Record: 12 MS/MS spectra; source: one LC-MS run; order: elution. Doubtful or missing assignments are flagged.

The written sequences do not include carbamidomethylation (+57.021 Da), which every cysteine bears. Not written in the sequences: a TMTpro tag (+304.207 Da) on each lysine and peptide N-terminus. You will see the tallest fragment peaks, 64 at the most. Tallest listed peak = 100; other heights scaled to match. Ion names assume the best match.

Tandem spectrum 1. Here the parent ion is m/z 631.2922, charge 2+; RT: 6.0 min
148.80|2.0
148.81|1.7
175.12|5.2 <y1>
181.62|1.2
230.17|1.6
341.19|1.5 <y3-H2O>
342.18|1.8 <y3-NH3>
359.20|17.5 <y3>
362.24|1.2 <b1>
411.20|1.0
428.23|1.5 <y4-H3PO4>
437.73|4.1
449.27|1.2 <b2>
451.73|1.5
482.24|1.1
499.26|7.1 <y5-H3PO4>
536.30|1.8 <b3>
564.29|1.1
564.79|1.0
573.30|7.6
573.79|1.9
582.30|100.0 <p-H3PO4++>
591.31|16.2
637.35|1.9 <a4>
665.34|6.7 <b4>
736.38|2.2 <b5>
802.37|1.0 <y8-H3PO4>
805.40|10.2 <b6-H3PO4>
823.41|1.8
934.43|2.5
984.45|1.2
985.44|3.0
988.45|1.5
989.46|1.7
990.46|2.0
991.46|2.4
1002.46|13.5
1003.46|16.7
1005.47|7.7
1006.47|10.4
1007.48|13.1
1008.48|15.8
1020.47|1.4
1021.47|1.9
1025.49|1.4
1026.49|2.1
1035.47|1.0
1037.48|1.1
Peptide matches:
1) GSSEAS[+79.9663]PSR: 99%
Precursor error: +2.1 ppm
Share of listed intensity explained: 53%
Bond coverage: 7 of 8

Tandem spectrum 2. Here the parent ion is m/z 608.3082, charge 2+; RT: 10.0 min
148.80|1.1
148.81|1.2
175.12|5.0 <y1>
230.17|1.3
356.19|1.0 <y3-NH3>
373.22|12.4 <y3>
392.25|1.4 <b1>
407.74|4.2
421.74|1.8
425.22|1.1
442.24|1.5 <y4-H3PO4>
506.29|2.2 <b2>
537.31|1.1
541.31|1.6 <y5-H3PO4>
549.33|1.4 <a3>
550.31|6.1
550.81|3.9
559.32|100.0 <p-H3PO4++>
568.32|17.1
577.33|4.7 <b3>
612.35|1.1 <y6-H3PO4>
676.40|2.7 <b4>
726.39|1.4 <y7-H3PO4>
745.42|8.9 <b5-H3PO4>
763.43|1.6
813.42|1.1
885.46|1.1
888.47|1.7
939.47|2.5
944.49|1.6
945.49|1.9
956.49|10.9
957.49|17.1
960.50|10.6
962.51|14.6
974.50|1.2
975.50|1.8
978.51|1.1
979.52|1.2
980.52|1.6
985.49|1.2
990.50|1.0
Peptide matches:
1) SNAVS[+79.9663]PTR: 99%
Precursor error: +3.1 ppm
Share of listed intensity explained: 56%
Bond coverage: 6 of 7

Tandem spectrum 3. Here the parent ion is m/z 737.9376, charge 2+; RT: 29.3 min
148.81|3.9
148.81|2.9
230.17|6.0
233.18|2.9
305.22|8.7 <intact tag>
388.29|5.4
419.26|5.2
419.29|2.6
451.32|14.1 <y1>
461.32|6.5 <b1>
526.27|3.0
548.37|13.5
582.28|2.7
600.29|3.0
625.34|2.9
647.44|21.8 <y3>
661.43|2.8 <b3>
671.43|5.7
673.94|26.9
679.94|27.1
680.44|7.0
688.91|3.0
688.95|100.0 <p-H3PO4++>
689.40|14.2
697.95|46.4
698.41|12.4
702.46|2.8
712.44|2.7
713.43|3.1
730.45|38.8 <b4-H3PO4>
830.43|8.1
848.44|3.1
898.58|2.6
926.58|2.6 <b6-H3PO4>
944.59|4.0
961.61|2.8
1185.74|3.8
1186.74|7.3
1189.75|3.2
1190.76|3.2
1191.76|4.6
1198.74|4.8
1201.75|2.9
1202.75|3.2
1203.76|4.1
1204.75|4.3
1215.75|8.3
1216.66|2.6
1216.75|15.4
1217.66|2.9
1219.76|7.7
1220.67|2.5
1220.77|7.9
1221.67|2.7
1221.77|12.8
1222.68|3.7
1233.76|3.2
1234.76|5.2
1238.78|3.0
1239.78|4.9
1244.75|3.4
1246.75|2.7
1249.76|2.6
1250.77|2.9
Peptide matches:
1) RLSS[+79.9663]PVK: 90%
Precursor error: +2.8 ppm
Share of listed intensity explained: 35%
Bond coverage: 4 of 6

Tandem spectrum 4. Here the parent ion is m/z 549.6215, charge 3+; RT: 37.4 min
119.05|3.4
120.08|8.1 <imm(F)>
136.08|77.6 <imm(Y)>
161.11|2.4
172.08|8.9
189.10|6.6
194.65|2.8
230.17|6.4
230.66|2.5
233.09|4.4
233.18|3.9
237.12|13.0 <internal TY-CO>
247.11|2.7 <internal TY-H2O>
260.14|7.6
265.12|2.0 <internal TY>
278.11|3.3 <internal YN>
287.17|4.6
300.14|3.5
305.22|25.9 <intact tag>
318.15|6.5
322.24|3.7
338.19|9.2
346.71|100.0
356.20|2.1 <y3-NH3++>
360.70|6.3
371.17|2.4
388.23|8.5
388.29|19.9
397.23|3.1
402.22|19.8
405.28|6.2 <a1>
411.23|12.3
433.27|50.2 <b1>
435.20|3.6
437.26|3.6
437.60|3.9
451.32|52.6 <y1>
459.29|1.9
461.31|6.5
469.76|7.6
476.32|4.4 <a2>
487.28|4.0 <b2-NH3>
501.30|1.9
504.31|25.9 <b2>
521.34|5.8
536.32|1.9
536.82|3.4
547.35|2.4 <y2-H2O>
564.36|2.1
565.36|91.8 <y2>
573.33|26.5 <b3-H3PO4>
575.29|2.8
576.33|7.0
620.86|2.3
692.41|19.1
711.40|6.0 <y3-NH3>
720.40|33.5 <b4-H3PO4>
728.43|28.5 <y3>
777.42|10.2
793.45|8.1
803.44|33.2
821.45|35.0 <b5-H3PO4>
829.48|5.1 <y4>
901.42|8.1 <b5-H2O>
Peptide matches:
1) QAS[+79.9663]FTYNK: 99%
Precursor error: +3.9 ppm
Share of listed intensity explained: 58%
Bond coverage: 6 of 7

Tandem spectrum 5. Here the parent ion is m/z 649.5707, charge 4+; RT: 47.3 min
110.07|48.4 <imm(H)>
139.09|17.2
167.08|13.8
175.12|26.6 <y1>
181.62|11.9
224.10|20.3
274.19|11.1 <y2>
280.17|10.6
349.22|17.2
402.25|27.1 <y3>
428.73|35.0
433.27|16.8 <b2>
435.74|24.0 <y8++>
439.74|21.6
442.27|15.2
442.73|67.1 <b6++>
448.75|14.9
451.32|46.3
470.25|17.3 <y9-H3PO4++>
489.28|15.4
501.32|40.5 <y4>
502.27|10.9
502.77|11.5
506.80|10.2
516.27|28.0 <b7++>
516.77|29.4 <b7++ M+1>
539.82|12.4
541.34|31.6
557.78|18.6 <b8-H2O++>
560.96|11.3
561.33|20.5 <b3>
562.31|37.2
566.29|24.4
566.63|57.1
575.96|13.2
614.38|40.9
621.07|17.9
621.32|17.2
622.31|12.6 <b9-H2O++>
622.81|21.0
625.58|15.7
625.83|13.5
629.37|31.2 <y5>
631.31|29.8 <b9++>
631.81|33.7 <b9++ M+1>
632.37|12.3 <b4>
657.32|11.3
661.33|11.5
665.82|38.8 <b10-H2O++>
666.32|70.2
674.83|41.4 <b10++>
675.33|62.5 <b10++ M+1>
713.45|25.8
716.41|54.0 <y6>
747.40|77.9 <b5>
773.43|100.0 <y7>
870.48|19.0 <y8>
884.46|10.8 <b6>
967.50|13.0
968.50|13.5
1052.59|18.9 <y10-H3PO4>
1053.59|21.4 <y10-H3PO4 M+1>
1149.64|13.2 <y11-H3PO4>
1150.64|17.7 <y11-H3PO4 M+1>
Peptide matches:
1) GAQADHFTESPLS[+79.9663]PGSQVQVR: 98%
Precursor error: +3.3 ppm
Share of listed intensity explained: 57%
Bond coverage: 16 of 20

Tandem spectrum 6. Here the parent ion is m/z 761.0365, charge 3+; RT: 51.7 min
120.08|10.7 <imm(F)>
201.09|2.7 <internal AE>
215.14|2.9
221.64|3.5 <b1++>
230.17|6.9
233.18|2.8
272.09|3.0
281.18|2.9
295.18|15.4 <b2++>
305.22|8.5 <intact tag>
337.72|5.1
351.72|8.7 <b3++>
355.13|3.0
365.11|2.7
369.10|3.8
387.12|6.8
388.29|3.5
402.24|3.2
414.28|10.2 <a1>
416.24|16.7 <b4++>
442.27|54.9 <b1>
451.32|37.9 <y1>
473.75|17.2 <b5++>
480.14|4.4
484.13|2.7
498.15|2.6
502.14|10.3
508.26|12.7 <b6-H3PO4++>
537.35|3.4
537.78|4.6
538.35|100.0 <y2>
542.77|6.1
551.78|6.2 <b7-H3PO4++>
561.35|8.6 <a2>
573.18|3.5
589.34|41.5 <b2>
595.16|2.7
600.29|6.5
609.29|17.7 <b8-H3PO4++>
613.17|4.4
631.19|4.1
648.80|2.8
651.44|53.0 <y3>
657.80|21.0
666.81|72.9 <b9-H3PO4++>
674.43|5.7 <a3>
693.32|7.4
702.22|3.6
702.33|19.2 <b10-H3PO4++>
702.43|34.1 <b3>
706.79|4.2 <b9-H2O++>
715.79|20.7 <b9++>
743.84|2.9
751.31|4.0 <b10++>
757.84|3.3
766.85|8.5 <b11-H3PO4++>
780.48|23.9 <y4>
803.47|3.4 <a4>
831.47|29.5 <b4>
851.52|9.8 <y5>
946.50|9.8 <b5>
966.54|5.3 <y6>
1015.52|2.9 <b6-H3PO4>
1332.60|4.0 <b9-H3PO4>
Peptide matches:
1) HFLEDS[+79.9663]SDDAELSK: 95%
2) HFLEDSS[+79.9663]DDAELSK: 5%
The peaks do not settle the modification site.
Precursor error: +3.0 ppm
Share of listed intensity explained: 83%
Bond coverage: 11 of 13

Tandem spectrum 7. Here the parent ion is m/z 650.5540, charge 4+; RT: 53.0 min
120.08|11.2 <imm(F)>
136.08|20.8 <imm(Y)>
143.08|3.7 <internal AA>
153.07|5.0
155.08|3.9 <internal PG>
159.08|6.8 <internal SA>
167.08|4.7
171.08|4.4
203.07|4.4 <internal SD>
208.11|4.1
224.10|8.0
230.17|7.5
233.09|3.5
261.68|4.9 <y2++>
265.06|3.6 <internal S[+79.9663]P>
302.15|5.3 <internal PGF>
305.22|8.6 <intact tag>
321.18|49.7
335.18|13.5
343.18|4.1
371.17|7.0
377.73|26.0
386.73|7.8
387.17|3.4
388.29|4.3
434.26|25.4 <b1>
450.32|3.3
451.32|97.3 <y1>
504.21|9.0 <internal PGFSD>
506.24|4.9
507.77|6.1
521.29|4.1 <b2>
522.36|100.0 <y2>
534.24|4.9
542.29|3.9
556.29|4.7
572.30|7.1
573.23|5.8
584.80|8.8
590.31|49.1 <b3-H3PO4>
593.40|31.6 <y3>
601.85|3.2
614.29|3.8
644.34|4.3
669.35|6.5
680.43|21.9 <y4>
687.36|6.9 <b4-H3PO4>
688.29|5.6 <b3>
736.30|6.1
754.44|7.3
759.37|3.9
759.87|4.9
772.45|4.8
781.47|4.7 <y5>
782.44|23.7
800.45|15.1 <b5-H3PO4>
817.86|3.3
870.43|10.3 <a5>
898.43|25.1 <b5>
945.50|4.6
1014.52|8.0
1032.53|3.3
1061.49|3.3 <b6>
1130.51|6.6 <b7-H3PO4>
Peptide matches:
1) ESS[+79.9663]PLYS[+79.9663]PGFSDSTSAAK: 95%
Precursor error: +3.1 ppm
Share of listed intensity explained: 63%
Bond coverage: 10 of 17

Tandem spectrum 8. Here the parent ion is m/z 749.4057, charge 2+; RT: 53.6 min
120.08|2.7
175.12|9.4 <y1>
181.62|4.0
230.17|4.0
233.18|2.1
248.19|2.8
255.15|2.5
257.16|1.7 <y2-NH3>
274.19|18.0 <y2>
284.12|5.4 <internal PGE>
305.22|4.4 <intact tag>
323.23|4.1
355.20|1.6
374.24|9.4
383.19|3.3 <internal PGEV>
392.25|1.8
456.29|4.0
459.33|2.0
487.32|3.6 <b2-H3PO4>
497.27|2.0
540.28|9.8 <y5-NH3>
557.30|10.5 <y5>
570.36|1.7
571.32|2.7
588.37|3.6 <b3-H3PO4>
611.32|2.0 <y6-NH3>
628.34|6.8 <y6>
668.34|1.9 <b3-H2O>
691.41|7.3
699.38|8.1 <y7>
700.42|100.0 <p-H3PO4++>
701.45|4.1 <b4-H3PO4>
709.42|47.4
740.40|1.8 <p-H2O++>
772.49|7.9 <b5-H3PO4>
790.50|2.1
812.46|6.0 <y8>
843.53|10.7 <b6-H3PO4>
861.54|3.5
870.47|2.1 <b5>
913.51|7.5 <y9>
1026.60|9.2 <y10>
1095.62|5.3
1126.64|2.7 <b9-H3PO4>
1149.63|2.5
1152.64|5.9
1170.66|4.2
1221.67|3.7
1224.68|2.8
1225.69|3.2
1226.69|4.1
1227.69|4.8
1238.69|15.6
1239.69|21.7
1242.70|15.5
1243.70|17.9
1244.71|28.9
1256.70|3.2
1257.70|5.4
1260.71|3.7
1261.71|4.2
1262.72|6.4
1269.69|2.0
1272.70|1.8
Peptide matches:
1) S[+79.9663]LTLAAPGEVR: 99%
Precursor error: +2.9 ppm
Share of listed intensity explained: 47%
Bond coverage: 8 of 10

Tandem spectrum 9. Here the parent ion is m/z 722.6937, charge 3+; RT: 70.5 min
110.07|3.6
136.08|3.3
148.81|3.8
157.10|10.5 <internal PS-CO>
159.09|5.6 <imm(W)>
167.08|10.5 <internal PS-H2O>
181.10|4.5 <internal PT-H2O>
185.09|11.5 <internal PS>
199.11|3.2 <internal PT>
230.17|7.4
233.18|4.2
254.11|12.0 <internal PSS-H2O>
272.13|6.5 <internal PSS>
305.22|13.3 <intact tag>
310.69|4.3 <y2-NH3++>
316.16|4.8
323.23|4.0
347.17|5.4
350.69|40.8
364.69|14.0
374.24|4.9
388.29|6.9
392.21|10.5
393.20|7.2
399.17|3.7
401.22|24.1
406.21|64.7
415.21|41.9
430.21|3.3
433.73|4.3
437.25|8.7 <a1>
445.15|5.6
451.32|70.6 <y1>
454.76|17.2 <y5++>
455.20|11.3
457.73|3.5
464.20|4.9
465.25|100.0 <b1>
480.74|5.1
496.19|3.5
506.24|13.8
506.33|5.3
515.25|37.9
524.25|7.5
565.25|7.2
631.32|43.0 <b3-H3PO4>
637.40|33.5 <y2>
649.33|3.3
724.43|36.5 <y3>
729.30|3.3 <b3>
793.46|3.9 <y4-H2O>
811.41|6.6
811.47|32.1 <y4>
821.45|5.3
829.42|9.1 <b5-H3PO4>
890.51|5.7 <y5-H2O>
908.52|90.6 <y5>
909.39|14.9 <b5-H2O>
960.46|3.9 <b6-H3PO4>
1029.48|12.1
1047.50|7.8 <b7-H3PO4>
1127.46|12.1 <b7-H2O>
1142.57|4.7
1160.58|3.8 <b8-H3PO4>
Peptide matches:
1) CPS[+79.9663]PTMSLPSSWK: 99%
Precursor error: +2.1 ppm
Share of listed intensity explained: 59%
Bond coverage: 7 of 12

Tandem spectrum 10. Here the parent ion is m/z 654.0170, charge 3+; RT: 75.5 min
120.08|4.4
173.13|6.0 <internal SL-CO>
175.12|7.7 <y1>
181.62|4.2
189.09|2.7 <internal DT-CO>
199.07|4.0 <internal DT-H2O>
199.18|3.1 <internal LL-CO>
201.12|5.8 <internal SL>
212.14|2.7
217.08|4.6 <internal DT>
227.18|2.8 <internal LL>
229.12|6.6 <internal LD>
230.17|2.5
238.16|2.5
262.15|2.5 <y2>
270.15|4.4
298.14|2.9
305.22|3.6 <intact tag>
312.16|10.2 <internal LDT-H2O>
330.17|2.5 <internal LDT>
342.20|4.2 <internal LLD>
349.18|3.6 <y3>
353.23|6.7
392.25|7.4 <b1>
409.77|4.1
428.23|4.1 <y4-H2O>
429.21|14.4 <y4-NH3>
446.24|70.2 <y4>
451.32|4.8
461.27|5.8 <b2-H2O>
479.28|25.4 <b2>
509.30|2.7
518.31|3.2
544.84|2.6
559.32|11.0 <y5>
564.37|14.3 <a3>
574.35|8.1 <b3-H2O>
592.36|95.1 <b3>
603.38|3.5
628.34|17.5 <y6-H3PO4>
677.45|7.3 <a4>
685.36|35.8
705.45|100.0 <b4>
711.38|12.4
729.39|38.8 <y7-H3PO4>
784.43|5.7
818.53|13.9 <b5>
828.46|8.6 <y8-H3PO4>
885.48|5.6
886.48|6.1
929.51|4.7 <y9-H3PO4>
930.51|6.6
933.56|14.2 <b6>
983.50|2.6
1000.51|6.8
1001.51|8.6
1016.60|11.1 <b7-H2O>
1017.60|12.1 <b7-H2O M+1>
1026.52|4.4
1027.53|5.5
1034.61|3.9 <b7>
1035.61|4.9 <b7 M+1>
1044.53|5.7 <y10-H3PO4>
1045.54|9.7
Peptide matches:
1) SSLLLDTVTS[+79.9663]IPSSR: 98%
Precursor error: +2.1 ppm
Share of listed intensity explained: 78%
Bond coverage: 12 of 14

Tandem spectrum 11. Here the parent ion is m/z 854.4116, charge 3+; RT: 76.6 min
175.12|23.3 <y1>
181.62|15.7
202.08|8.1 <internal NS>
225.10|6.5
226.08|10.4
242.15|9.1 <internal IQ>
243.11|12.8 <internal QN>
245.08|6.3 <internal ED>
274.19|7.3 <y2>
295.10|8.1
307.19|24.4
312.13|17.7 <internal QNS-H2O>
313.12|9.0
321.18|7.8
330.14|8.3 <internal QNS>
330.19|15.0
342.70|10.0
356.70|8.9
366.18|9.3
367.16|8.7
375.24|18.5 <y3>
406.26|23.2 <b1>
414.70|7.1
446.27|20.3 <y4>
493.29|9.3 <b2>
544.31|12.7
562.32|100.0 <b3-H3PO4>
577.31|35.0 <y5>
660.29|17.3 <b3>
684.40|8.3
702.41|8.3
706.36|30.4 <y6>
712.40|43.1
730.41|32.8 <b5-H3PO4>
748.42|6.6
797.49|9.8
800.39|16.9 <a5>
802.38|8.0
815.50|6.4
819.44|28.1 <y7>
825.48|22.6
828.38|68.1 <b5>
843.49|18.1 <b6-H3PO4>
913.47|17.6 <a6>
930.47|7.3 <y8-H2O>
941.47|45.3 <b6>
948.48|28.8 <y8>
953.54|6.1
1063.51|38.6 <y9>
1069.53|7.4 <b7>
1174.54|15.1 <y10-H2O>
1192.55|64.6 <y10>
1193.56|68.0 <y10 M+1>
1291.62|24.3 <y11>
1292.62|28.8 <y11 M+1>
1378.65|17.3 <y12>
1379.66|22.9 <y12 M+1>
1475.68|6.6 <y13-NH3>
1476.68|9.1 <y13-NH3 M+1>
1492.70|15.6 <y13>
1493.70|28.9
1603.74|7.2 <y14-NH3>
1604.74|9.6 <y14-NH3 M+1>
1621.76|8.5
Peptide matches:
1) TSS[+79.9663]PAIQNSVEDELEMATVR: 95%
Precursor error: +3.0 ppm
Share of listed intensity explained: 75%
Bond coverage: 18 of 19

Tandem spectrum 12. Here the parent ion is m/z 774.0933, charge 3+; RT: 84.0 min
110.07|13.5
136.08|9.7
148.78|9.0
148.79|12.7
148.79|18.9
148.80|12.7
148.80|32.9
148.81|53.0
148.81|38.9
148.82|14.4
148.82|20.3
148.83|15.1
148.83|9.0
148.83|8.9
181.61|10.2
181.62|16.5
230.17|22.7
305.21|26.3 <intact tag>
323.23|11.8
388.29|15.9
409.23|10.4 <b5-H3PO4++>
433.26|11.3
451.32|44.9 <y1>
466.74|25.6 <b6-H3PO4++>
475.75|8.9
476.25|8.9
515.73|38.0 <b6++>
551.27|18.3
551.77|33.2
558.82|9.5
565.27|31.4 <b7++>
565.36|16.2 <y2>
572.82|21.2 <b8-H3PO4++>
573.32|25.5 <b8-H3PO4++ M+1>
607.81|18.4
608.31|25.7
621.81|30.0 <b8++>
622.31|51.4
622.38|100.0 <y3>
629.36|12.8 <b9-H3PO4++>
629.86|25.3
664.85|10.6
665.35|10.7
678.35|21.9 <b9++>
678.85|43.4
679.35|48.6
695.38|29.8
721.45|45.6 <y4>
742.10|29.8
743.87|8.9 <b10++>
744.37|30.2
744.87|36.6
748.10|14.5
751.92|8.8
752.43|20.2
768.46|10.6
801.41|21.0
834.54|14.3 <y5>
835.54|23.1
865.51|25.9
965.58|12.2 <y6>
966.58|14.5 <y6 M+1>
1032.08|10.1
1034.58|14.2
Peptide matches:
1) TERGS[+79.9663]DVIIMLVGNK: 65%
2) T[+79.9663]ERGSDVIIMLVGNK: 30%
The peaks do not settle the modification site.

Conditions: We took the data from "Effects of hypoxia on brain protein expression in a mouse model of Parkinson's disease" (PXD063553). Organism(s): Mus musculus. The sample: strain: C57BL/6J; material: substantia nigra; extract: phosphopeptide enrichment (Fe-NTA); method: TMTpro multiplex, Orbitrap LC-MS/MS; mixed conditions: alpha-synuclein monomer or preformed fibril injection, normoxia (21% oxygen) or hypoxia (11% oxygen). Protease: trypsin. MS2 fragmentation method: HCD.